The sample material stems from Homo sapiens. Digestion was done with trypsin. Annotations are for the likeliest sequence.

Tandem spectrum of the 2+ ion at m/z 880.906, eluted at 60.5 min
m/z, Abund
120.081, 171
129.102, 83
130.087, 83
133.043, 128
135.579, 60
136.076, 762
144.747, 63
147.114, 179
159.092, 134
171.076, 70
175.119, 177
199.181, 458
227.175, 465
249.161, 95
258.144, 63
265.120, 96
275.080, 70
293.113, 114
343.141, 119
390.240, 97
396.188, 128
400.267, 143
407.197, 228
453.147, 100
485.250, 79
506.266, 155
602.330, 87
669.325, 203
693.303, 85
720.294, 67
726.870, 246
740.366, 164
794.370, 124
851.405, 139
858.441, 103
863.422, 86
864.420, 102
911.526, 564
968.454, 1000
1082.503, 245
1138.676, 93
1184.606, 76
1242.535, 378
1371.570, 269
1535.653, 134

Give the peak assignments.
y8 968.454; imm Y 136.076; b2 227.175; a2 199.181; y10 1242.535; y11 1371.570; y9 1082.503; y3 407.197; y5 669.325; y1 147.114; y6 740.366; y4 506.266; imm C(cam) 133.043; NPM internal 343.141; YE internal 293.113; YEC(cam) internal 453.147; b3 390.240; YE-28 internal 265.120; y1-18 129.102; y1-17 130.087; C(cam)N internal 275.080; y2-18 258.144

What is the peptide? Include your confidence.
LLYEC(cam)NPMAYVMEK
Certainty: 0.99

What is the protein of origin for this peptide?
Fructose-1,6-bisphosphatase 1 (FBP1, P09467), residues 278 to 291.

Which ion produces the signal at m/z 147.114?
m/z 147.114 is y1: the last residue (K), charge 1+.

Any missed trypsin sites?
Count: 0.